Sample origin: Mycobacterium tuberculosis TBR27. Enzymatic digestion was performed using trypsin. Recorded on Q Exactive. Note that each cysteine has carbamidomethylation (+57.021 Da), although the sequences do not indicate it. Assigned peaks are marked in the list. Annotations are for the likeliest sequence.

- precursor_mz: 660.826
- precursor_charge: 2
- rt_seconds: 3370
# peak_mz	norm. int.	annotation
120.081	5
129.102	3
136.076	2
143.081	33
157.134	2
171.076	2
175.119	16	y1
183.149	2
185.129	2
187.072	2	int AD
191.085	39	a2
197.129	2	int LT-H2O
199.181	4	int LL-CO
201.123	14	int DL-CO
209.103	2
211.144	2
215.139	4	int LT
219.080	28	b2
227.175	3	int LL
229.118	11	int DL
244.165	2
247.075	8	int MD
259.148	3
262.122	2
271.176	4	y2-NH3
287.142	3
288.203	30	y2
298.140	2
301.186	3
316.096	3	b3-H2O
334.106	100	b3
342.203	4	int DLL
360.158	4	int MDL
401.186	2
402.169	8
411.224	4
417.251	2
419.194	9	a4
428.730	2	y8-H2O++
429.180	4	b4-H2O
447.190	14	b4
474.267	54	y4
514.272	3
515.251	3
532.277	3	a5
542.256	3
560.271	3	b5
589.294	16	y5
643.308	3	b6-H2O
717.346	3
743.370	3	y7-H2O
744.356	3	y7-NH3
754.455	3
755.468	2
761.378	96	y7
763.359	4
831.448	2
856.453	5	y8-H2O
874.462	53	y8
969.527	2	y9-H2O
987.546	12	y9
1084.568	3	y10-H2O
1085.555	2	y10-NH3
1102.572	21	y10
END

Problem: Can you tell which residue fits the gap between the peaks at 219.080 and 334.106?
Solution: Gap: 115.026 | Match: aspartate (D) | Residue mass: 115.027

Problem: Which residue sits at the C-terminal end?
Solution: Arginine, symbol R.

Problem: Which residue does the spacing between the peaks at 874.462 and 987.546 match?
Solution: The gap amounts to 113.084; the matching residue is leucine or isoleucine (L/I) at residue mass 113.084.

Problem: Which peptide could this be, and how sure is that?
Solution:
1. SMDLLTADGEIR	very strong

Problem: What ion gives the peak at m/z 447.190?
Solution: At m/z 447.190: b4, corresponding to the first 4 residues (SMDL), charge 1+.

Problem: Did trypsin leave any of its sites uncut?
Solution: Count: 0.

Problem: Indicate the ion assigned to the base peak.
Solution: m/z 334.106 is due to b3, that is, the first 3 residues (SMD), charge 1+.